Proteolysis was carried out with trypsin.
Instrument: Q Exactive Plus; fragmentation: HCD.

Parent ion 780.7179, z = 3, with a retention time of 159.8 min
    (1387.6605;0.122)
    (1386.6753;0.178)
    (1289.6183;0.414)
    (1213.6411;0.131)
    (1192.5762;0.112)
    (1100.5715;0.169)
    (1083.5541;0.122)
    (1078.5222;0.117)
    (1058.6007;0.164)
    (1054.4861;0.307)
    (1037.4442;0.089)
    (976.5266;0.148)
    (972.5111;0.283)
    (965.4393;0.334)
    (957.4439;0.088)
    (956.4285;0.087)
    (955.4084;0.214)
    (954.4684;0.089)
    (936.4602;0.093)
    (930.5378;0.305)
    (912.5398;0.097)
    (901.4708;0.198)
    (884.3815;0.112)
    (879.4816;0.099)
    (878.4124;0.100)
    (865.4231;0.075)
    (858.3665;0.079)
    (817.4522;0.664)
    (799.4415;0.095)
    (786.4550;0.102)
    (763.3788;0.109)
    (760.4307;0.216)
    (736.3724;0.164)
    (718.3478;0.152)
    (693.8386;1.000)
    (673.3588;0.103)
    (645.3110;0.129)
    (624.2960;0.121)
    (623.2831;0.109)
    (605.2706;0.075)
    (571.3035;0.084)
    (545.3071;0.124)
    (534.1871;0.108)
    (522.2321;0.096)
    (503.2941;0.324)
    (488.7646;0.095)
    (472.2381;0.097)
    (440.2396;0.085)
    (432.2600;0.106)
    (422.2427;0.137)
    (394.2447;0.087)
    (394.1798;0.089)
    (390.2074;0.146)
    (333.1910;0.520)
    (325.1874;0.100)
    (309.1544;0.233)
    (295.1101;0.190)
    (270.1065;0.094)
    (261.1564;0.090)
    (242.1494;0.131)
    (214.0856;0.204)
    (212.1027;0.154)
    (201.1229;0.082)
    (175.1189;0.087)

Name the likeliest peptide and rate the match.
1. FM[Oxidation]VQTIFAPPNISDMEAVWK [99%]

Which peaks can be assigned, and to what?
m/z 333.19: y(2)
m/z 432.26: y(3)
m/z 503.29: y(4)
m/z 763.38: y(6)
m/z 878.41: y(7)
m/z 965.44: y(8)
m/z 1078.52: y(9)
m/z 1192.58: y(10)
m/z 1289.62: y(11)
m/z 645.31: y(11)^2+
m/z 1386.68: y(12)
m/z 693.84: y(12)^2+
m/z 295.11: b(2)
m/z 394.18: b(3)
m/z 522.23: b(4)
m/z 623.28: b(5)
m/z 736.37: b(6)
m/z 954.47: b(8)
m/z 605.27: b(5)-H2O
m/z 718.35: b(6)-H2O
m/z 865.42: b(7)-H2O
m/z 936.46: b(8)-H2O
m/z 201.12: internal IS
m/z 212.10: internal PN
m/z 309.15: internal PPN
m/z 325.19: internal PNI
m/z 624.30: internal PPNISD
Probable second peptide in the scan: ASELAVSEVAGLLQADLQNGLNK, charge 3, m/z 780.75; its peaks: y(2) 261.16, b(5) 472.24, y(5) 545.31, b(6) 571.30, y(6) 673.36, y(8) 901.47, y(9) 972.51, y(10) 1100.57